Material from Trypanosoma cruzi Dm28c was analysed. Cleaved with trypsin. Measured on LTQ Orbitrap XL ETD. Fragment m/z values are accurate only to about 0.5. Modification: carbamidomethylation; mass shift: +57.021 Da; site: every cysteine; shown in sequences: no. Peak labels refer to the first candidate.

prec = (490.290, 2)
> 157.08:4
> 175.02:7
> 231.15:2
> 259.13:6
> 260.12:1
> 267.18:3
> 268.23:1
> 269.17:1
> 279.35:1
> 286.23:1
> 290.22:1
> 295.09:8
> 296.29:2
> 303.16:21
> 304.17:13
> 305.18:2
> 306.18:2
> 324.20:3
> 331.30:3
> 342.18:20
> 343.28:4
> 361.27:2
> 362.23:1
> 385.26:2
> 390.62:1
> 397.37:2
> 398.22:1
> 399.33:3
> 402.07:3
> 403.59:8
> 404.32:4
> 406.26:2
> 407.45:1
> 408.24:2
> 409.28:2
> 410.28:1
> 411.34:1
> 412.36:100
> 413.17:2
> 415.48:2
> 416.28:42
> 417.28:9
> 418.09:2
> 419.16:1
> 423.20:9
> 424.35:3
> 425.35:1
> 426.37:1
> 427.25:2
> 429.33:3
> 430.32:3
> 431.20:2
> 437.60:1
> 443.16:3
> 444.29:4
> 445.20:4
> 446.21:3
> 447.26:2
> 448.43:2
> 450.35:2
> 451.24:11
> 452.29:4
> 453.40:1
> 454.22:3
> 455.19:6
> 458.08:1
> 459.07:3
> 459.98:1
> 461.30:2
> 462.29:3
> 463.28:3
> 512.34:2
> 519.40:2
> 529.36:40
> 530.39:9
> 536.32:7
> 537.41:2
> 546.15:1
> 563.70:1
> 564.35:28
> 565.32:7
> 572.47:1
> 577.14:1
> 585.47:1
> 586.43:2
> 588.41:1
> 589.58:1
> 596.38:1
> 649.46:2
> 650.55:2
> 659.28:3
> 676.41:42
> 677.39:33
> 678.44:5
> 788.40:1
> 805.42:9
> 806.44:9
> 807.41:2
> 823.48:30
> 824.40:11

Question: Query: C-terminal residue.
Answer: R, arginine.

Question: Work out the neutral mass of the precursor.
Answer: Evaluating 2 × (m/z − 1.00728) gives 978.565 Da.

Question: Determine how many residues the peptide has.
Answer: Peptide length = 8 residues.

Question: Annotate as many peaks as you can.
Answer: 175.02 (y(1)+) | 303.16 (y(2)+) | 304.17 (b(3)+) | 412.36 (y(6)++) | 416.28 (y(3)+) | 417.28 (y(3)+ isotope) | 423.20 (a(4)+) | 451.24 (b(4)+) | 452.29 (b(4)+ isotope) | 512.34 (y(4)-NH3+) | 529.36 (y(4)+) | 530.39 (y(4)+ isotope) | 536.32 (a(5)+) | 564.35 (b(5)+) | 565.32 (b(5)+ isotope) | 676.41 (y(5)+) | 805.42 (b(7)+) | 806.44 (y(6)-NH3+) | 807.41 (y(6)-NH3+ isotope) | 823.48 (y(6)+) | 824.40 (y(6)+ isotope)

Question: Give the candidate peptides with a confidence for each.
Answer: GVFFLLQR
ID confidence: confident, 99%

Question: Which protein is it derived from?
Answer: COP9 signalosome complex subunit 12 (TCDM_04771, V5BKA5), residues 405 to 412.

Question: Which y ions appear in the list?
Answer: y1, y2, y3, y4, y5 and y6.

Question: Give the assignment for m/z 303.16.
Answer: m/z: 303.16 | Ion: y(2)+ | Description: the last 2 residues (QR), charge 1+